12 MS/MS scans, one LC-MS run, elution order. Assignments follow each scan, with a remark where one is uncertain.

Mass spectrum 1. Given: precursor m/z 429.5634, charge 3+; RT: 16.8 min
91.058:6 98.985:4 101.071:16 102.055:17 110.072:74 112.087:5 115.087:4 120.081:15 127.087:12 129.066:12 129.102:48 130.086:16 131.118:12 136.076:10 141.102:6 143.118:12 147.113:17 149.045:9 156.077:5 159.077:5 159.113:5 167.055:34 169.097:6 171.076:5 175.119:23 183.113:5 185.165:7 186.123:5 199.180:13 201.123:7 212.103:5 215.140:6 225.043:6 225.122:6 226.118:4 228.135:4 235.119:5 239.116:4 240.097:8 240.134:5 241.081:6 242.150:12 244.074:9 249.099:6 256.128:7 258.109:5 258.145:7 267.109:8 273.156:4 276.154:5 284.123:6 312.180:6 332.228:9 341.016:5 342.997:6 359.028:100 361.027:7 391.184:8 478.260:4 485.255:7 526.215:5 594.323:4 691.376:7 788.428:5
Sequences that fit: {"LQEQPPFDK(cam)K": "possible"}
Ions assigned:
101.071: immonium Q
102.055: immonium E
120.081: immonium F
129.102: y1-18
130.086: y1-17
147.113: y1
225.122: b2-17
242.150: b2
332.228: y2
594.323: y4
691.376: y5
788.428: y6

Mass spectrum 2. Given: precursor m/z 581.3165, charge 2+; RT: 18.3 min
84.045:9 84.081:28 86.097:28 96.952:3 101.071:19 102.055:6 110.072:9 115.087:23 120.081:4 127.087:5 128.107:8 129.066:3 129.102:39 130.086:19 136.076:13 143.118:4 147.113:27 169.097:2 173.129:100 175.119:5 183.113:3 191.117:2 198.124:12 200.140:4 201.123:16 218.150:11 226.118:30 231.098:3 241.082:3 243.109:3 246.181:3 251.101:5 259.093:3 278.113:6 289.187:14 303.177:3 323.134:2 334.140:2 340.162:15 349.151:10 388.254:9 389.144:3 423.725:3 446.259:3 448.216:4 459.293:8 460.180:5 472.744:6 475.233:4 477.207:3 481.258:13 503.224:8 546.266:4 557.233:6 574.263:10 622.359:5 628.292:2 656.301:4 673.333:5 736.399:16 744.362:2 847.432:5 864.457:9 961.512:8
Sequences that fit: {"TVPQNYAVAAK": "confident"}
Ions assigned:
84.045: immonium Q-17
84.081: immonium K-17
101.071: immonium Q
129.102: y1-18
130.086: y1-17
136.076: immonium Y
147.113: y1
173.129: a2
183.113: b2-18
198.124: internal-PQ-28
200.140: y2-18
201.123: b2
218.150: y2
226.118: internal-PQ
243.109: internal-QN
278.113: internal-NY
289.187: y3
340.162: internal-PQN
349.151: internal-NYA
388.254: y4
448.216: internal-NYAV
459.293: y5
472.744: y9-17^2+
477.207: internal-QNYA
481.258: y9^2+
503.224: internal-PQNY
574.263: internal-PQNYA
622.359: y6
673.333: internal-PQNYAV
736.399: y7
847.432: y8-17
864.457: y8
961.512: y9

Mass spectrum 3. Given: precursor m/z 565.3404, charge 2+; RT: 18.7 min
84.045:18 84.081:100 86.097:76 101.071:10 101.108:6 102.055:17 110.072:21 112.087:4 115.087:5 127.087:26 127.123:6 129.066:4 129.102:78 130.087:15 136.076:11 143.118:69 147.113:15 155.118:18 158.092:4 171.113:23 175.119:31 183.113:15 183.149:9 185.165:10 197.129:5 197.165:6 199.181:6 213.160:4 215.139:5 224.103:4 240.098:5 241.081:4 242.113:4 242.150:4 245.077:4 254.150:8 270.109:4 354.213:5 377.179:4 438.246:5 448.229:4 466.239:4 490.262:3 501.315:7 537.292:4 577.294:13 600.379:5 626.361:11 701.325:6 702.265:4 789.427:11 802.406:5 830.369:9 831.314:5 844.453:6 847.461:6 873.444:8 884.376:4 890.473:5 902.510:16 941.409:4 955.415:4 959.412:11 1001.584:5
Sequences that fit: {"KVLYGPTPVR": "probable"}
Ions assigned:
84.081: immonium K-17
86.097: immonium L/I
101.108: a1
112.087: immonium R-17
136.076: immonium Y
158.092: y1-17
175.119: y1
354.213: y3-17
626.361: y6
789.427: y7
902.510: y8
1001.584: y9

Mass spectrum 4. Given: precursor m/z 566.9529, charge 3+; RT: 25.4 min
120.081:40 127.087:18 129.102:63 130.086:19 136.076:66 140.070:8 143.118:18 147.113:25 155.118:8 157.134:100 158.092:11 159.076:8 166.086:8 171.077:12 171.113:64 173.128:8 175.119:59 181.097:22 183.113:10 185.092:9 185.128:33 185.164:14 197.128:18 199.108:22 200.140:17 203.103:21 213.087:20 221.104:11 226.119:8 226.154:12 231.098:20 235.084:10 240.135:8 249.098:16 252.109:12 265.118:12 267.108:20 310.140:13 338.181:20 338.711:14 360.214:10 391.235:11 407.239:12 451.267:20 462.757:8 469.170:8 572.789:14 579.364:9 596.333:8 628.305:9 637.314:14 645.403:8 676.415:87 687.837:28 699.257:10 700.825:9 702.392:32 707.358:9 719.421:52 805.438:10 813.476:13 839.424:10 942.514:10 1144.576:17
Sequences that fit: unassigned

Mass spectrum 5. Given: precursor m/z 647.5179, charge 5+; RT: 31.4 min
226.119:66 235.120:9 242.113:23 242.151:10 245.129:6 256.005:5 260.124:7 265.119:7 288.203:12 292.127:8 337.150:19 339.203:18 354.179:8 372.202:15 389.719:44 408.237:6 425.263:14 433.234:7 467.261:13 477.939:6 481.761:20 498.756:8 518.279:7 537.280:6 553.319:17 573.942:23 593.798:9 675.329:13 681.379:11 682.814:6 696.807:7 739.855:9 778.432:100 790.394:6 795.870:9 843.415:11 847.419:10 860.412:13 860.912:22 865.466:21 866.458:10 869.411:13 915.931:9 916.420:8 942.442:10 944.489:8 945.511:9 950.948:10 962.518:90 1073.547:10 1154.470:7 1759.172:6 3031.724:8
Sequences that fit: {"PQIQVHSSATHYETGTYHQPSPQQRSLR": "probable"}
Ions assigned:
226.119: b2
242.113: internal-SAT-18
260.124: internal-SAT
288.203: y2
339.203: b3
354.179: internal-PQQ
372.202: internal-QRS
467.261: b4
593.798: b11^2+
675.329: b12^2+
739.855: b13^2+
869.411: b16^2+
950.948: b17^2+

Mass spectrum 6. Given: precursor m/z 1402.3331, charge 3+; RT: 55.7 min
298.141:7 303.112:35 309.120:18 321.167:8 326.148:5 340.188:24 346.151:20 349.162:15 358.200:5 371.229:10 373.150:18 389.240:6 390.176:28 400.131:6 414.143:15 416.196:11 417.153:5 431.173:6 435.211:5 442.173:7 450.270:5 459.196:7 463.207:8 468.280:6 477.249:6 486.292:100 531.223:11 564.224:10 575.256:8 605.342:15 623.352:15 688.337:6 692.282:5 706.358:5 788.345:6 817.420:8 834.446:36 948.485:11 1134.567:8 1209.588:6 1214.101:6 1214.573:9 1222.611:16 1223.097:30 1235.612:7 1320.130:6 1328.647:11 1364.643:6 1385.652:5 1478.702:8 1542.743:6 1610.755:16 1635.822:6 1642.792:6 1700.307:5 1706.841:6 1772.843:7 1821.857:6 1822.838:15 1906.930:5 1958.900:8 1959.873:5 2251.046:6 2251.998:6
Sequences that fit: {"FNQC(cam)QLDTINALEPDHRVESEAGLTETWNPNHPELK selected as M+2": "possible", "FNQC(cam)QLDTIN(deam)ALEPDHRVESEAGLTETWNPNHPELK selected as M+1": "unlikely"}
Ions assigned, taking the likeliest candidate:
326.148: internal-NPN
340.188: internal-LEP
349.162: internal-PNH
371.229: y3-18
373.150: b3-17
389.240: y3
390.176: b3
417.153: internal-QC(cam)Q
463.207: internal-NPNH
468.280: y4-18
477.249: internal-HPEL
486.292: y4
531.223: internal-ETWN
575.256: internal-PNHPE
605.342: y5-18
623.352: y5
688.337: internal-PNHPEL
817.420: y7-17
834.446: y7
948.485: y8
1134.567: y9
1214.101: y21-17^2+
1222.611: y21^2+
1235.612: y10
1320.130: y23-17^2+
1328.647: y23^2+
1364.643: y11
1635.822: y14
1706.841: y15

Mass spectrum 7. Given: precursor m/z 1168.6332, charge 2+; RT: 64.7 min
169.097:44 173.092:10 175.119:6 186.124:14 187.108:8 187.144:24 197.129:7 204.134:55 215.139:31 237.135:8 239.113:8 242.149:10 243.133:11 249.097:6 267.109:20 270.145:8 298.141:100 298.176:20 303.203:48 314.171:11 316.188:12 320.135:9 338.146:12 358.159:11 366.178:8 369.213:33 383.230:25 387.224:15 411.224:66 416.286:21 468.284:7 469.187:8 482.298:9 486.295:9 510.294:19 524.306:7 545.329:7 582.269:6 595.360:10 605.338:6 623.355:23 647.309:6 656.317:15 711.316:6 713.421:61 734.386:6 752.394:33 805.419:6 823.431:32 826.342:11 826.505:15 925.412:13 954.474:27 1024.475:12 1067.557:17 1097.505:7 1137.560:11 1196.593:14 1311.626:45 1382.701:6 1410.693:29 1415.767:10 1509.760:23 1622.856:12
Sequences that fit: {"TLTAVHEAMLEDVVLPAEIVGK selected as M+1": "confident"}
Ions assigned:
169.097: internal-PA
173.092: internal-TA
186.124: y2-18
187.108: y2-17
187.144: a2
197.129: b2-18
204.134: y2
215.139: b2
237.135: internal-VH
239.113: internal-HE-28
243.133: internal-LE
249.097: internal-HE-18
267.109: internal-HE
298.141: internal-PAE
298.176: b3-18
303.203: y3
314.171: internal-DVV
316.188: b3
320.135: internal-HEA-18
338.146: internal-HEA
358.159: internal-LED
366.178: internal-VHE
369.213: b4-18
387.224: b4
411.224: internal-LPAE
416.286: y4
468.284: b5-18
469.187: internal-HEAM
486.295: b5
510.294: internal-PAEIV
545.329: y5
595.360: a6
605.338: b6-18
623.355: b6
647.309: b12-18^2+
656.317: b12^2+
713.421: y7
734.386: b7-18
752.394: b7
805.419: b8-18
823.431: b8
826.505: y8
954.474: b9
1067.557: b10
1196.593: b11
1311.626: b12
1382.701: a13
1410.693: b13
1509.760: b14
1622.856: b15

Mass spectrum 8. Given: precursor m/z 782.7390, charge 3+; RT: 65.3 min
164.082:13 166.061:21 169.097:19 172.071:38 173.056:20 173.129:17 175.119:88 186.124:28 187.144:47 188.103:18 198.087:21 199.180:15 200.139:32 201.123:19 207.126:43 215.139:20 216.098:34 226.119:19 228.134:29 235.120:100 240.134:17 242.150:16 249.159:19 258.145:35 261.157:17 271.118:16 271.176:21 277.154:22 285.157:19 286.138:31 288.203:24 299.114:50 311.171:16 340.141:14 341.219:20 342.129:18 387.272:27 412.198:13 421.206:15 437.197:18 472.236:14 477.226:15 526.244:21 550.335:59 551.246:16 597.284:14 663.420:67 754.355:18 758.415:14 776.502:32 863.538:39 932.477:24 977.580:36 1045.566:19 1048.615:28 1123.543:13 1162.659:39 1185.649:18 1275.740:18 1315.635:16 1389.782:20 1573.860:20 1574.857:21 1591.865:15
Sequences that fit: {"NGIYAPHWNMNANSLLYVIR": "probable"}
Ions assigned:
172.071: b2
175.119: y1
271.176: y2-17
285.157: b3
288.203: y2
387.272: y3
550.335: y4
663.420: y5
776.502: y6
863.538: y7
977.580: y8
1048.615: y9
1162.659: y10

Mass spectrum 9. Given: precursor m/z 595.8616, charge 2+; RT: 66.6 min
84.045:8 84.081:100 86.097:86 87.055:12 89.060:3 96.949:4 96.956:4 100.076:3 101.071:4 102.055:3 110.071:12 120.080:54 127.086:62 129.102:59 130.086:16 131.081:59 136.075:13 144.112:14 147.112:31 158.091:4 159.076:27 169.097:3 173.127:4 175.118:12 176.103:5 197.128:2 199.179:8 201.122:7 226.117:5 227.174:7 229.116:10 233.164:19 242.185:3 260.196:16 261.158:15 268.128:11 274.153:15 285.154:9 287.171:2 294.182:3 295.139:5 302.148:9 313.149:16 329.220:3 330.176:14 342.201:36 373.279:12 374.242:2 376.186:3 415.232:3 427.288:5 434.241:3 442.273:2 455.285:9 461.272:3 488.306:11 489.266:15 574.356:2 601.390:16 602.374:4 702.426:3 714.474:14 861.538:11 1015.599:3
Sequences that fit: {"SAK(carb)FILDLLK": "probable"}
Ions assigned:
84.081: immonium K-17
86.097: immonium L/I
120.080: immonium F
129.102: y1-18
130.086: y1-17
131.081: a2
147.112: y1
159.076: b2
199.179: internal-IL-28
201.122: internal-LD-28
227.174: internal-IL
229.116: internal-LD
233.164: internal-FI-28
242.185: y2-18
260.196: y2
261.158: internal-FI
313.149: b3-17
330.176: b3
342.201: internal-ILD
373.279: y3
374.242: internal-FIL
455.285: internal-ILDL
488.306: y4
489.266: internal-FILD
601.390: y5
714.474: y6
861.538: y7

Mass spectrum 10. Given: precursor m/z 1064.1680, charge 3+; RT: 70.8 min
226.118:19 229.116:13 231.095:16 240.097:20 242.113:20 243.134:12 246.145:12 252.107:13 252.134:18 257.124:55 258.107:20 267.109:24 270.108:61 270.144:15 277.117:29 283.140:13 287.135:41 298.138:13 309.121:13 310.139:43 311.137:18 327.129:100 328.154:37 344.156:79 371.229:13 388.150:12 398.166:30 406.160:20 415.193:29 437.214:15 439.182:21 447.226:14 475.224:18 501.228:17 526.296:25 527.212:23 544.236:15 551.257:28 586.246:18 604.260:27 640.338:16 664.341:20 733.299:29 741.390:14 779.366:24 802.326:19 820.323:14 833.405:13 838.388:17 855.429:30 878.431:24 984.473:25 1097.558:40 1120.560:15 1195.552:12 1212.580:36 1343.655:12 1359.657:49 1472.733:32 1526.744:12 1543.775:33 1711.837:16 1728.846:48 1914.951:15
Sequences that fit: {"DK(carb)GAEPTEFEESVGQALFDLENTNHELK": "probable", "(carb)-DKGAEPTEFEESVGQALFDLENTNHELK": "unlikely"}
Ions assigned, taking the likeliest candidate:
229.116: internal-DL
231.095: internal-TE
240.097: internal-GAE-18
243.134: internal-LE
252.107: internal-NH
257.124: internal-GQA
258.107: internal-GAE
267.109: internal-HE
270.108: b2-17
277.117: internal-EF
287.135: b2
298.138: internal-AEP
327.129: b3-17
344.156: b3
371.229: y3-18
388.150: internal-EFE-18
398.166: b4-17
406.160: internal-EFE
415.193: b4
447.226: internal-ALFD
526.296: y4
527.212: b5-17
544.236: b5
604.260: internal-PTEFE
640.338: y5
733.299: internal-PTEFEE
741.390: y6
855.429: y7
984.473: y8
1097.558: y9
1195.552: y10-17
1212.580: y10
1359.657: y11
1472.733: y12
1526.744: y13-17
1543.775: y13
1711.837: y15-17
1728.846: y15
1914.951: y17

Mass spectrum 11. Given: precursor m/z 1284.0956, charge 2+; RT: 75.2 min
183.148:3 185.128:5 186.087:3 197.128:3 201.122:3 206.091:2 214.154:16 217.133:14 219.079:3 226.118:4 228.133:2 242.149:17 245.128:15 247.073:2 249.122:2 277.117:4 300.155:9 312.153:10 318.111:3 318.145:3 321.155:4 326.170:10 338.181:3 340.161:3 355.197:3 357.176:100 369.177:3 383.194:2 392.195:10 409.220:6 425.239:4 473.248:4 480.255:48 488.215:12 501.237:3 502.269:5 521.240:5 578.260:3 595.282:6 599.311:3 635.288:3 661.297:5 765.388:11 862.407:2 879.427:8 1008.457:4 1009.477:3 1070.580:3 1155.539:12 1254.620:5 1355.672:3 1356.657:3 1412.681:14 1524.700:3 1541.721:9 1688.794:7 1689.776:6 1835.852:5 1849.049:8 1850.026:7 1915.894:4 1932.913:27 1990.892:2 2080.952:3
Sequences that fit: {"(cam)-IADMFPFFEGTVFENGIDAAYR": "likely", "IAD(cam)MFPFFEGTVFENGIDAAYR": "unlikely"}
Ions assigned, taking the likeliest candidate:
201.122: internal-TV
214.154: a2
217.133: internal-FP-28
219.079: internal-DM-28
242.149: b2
245.128: internal-FP
247.073: internal-DM
249.122: internal-FE-28
277.117: internal-FE
300.155: internal-IDA
318.111: internal-ADM
321.155: y2-17
338.181: y2
357.176: b3
392.195: y3-17
409.220: y3
480.255: y4
488.215: b4
521.240: internal-PFFE
578.260: y5-17
595.282: y5
635.288: b5
765.388: y7
862.407: y8-17
879.427: y8
1008.457: y9
1254.620: y11
1355.672: y12
1524.700: y14-17
1541.721: y14
1688.794: b14
1835.852: y16
1915.894: y17-17
1932.913: y17

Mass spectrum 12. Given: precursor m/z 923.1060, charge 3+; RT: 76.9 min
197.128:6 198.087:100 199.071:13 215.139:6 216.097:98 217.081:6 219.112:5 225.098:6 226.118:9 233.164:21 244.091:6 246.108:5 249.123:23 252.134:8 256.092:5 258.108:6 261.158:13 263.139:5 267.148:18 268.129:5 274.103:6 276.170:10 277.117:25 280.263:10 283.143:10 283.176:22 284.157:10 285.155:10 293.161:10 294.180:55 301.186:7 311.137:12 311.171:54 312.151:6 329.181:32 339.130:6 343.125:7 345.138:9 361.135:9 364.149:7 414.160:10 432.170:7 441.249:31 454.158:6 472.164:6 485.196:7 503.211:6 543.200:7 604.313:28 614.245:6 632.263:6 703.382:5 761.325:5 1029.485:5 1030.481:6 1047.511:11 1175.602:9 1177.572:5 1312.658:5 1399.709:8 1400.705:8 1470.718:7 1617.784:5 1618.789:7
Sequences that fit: unassigned

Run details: The proteins were cleaved with trypsin. Precursors were fragmented using HCD.